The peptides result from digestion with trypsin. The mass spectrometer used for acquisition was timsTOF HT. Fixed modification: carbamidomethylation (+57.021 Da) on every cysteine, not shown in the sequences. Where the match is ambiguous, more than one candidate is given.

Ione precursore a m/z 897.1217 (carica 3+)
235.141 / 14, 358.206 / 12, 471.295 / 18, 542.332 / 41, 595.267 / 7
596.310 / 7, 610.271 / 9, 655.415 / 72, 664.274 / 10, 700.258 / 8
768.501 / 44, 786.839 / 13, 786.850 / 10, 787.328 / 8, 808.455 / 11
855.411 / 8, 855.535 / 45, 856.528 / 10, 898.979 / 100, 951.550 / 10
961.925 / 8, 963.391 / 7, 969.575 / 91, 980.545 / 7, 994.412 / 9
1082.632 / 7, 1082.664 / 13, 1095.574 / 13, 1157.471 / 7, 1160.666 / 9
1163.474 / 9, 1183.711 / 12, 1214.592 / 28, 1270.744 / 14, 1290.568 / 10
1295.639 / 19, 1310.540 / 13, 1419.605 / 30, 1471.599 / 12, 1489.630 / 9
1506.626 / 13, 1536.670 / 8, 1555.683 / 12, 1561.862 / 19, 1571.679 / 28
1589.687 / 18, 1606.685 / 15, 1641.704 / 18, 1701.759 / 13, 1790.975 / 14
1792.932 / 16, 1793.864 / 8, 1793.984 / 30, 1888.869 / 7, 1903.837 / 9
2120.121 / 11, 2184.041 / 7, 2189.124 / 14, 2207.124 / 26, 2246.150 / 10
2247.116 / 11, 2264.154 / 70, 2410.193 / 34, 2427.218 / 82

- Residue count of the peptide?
  The peptide is 24 residues long.

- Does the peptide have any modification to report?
  No, none to report.

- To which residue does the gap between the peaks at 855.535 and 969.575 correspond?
  Between the peaks lies a gap of 114.040, matching asparagine (N), for which the residue mass is 114.043.

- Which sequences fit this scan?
  VYYGSDNYKEAESTINSLLAINPK (99%)

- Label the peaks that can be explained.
  358.206 -> y3; 471.295 -> y4; 542.332 -> y5; 655.415 -> y6; 768.501 -> y7; 855.535 -> y8; 969.575 -> y9; 1082.664 -> y10; 1183.711 -> y11; 1270.744 -> y12; 2120.121 -> y19; 2207.124 -> y20; 2264.154 -> y21; 2427.218 -> y22; 1295.639 -> y23^2; 610.271 -> b10^2; 1290.568 -> b11; 1419.605 -> b12; 1506.626 -> b13; 2189.124 -> y20-H2O; 2246.150 -> y21-H2O; 2247.116 -> y21-NH3; 2410.193 -> y22-NH3; 1489.630 -> b13-NH3; 1589.687 -> b14-H2O; 1903.837 -> b17-H2O; 1214.592 -> b22-H2O^2; 235.141 -> a2

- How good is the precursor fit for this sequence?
  Compared with the calculated m/z (897.1167), the error amounts to +5.6 ppm.

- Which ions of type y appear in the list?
  y3, y4, y5, y6, y7, y8, y9, y10, y11, y12, y19, y20, y21, y22 and y23.

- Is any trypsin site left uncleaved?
  1, namely after K9.